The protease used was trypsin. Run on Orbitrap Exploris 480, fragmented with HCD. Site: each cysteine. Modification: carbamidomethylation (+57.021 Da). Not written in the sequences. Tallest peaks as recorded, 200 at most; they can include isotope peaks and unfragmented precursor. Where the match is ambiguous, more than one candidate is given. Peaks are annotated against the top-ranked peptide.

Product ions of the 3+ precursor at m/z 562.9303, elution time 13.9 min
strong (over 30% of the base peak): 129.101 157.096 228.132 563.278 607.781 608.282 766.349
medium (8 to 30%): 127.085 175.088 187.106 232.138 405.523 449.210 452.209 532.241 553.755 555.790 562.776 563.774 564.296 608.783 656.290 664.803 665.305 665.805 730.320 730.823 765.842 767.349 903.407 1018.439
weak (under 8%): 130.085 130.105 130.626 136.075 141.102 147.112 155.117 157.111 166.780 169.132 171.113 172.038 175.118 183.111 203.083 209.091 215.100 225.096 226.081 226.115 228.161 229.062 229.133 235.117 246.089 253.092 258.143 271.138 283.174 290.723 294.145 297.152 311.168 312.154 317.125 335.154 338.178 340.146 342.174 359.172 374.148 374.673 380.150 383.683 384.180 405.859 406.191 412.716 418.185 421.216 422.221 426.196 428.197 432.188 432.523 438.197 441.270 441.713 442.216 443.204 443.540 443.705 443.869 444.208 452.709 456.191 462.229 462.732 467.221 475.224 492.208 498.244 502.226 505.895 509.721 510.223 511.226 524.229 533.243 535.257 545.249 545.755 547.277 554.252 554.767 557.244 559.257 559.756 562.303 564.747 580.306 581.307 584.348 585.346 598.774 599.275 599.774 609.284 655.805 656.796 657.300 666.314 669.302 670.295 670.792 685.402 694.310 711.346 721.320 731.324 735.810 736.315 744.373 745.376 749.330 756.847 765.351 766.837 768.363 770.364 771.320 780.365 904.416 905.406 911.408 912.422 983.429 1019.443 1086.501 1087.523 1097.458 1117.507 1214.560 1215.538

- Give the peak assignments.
  175.118 y1 +R, 232.138 y2 +G, 475.224 y5 +GGE, 532.241 y6 +G, 669.302 y7 +H, 335.154 y7^2, 766.349 y8 +P, 383.683 y8^2, 903.407 y9 +H, 452.209 y9^2, 1018.439 y10 +D, 509.721 y10^2, 1117.507 y11 +V, 559.257 y11^2, 1214.560 y12 +P, 607.781 y12^2, 664.803 y13^2 +N, 730.320 y14^2 +M, 765.842 y15^2 +A, 157.096 b2 +GV, 228.132 b3 +A, 359.172 b4 +M, 749.330 y8-17, 374.673 y8-18^2, 443.204 y9-18^2, 598.774 y12-18^2, 655.805 y13-18^2, 656.290 y13-17^2, 721.320 y14-18^2, 456.191 b5-17, 129.101 a2, 557.244 parent-17^3, 171.113 internal-VA, 175.088 internal-AM-28, 187.106 internal-VD-28, 203.083 internal-AM, 215.100 internal-VD, 225.096 internal-DH-28, 235.117 internal-HP, 246.089 internal-MN, 253.092 internal-DH, 311.168 internal-NPV, 312.154 internal-PVD, 317.125 internal-AMN, 426.196 internal-NPVD, 449.210 internal-PVDH, 130.105 a2 isotope, 229.133 b3 isotope, 443.705 y9-18^2 isotope, 444.208 y9-18^2 2nd isotope, 452.709 y9^2 isotope, 510.223 y10^2 isotope, 533.243 y6 isotope, 559.756 y11^2 isotope, 599.275 y12-18^2 isotope, 599.774 y12-18^2 2nd isotope, 608.282 y12^2 isotope, 608.783 y12^2 2nd isotope, 609.284 y12^2 3rd isotope, 656.796 y13-17^2 isotope, 657.300 y13-17^2 2nd isotope, 665.305 y13^2 isotope, 665.805 y13^2 2nd isotope, 730.823 y14^2 isotope, 731.324 y14^2 2nd isotope, 767.349 y8 isotope, 904.416 y9 isotope, 1019.443 y10 isotope

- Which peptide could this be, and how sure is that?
  GVAMNPVDHPHGGGEGR, 99%

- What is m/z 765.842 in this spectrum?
  The signal at m/z 765.842 is annotated y15^2: the last 15 residues (AMNPVDHPHGGGEGR), charge 2+.

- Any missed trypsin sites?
  Count: 0.